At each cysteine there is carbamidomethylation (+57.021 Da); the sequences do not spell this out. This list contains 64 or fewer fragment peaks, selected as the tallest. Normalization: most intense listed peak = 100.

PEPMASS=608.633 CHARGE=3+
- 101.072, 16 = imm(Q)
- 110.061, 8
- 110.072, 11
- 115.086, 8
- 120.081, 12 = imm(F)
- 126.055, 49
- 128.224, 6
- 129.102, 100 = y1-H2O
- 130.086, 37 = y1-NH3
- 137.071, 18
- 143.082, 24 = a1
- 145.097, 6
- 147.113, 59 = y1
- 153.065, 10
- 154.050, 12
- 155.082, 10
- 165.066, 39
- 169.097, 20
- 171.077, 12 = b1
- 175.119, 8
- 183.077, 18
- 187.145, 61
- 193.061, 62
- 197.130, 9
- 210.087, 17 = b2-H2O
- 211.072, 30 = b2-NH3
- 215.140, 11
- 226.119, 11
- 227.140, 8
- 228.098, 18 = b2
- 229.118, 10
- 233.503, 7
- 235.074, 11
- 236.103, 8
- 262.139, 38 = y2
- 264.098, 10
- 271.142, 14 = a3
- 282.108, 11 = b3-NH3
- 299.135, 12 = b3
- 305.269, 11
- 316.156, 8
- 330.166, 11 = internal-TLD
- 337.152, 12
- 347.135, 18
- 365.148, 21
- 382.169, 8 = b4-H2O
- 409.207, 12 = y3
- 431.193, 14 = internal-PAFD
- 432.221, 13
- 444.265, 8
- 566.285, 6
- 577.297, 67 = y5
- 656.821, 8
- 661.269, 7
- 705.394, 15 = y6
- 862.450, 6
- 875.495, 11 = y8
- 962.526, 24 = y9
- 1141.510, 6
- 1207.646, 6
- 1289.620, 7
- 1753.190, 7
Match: [+42.0106]-QGATLDSM[+15.9949]SGLKPAFDK (leaning)
Precursor neutral mass: 1822.877 Da

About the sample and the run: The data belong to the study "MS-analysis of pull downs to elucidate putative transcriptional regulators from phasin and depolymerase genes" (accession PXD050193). Derived from Cupriavidus necator H16. The sample: strain: Re2058/pCB113 (derived from H16); material: promoter pull-down eluate from crude protein extract; medium: mineral salts medium with canola oil and urea; treatment: promoter DNA pull-down. Digest: trypsin. The instrument used was Q Exactive HF. The peak lists were processed by MaxQuant, which moves fragments of known charge to their 1+ m/z.